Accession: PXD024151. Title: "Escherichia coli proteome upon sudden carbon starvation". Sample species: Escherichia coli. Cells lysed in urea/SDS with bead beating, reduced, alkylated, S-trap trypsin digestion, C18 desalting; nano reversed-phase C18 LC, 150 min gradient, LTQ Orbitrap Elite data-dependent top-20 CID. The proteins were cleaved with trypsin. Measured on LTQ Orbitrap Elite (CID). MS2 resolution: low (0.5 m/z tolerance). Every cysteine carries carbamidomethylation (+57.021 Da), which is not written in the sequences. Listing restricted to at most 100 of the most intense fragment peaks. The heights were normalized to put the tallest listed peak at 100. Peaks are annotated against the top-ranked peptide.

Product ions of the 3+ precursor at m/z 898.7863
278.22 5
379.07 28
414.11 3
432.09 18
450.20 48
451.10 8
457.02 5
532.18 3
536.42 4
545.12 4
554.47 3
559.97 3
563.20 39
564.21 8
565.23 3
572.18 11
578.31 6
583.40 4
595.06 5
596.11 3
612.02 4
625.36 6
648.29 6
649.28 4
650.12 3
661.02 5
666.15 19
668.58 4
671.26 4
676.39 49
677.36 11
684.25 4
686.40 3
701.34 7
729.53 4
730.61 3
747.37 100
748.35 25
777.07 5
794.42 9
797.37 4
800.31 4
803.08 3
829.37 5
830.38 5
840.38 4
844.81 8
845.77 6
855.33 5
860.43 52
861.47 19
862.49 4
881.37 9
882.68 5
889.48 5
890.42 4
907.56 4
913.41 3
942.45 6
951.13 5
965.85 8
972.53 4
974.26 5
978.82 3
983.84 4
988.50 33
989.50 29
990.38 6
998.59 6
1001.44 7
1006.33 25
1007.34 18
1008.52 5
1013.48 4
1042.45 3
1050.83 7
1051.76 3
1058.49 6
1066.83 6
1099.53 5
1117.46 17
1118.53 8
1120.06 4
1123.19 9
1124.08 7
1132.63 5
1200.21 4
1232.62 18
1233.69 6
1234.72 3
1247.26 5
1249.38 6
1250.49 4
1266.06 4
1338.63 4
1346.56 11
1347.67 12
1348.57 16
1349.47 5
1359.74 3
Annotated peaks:
y3 +TMK: 379.07
y4 +A: 450.20
y5 +I: 563.20
y6 +L: 676.39
y7 +A: 747.37
y8 +L: 860.43
y9 +Q: 988.50
y11 +DE: 1232.62
y12 +N: 1346.56
y17++: 951.13
b4: 432.09
b5 +Y: 595.06
b6 +A: 666.15
b9 +QLV: 1006.33
b12 +KDV: 1348.57
y10-H2O: 1099.53
b17-NH3++ or b17-H2O++: 965.85
y10 or b10-NH3: 1117.46
b20++ or y20-H2O++: 1123.19
y4 13C: 451.10
y5 13C: 564.21
y6 13C: 677.36
y7 13C: 748.35
y8 13C: 861.47
b9 13C: 1007.34
y11 13C: 1233.69
b12 13C: 1349.47
Match: SDNDYAQLVKDVNDEQLALIATMK
How sure: confident
Modified residues: none
Elemental formula: C115H188N30O42S
Calculated monoisotopic mass: 2693.3218 Da
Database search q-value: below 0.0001
Protein: Xaa-Pro dipeptidase (pepQ, Q8X8I1)
Organism: Escherichia coli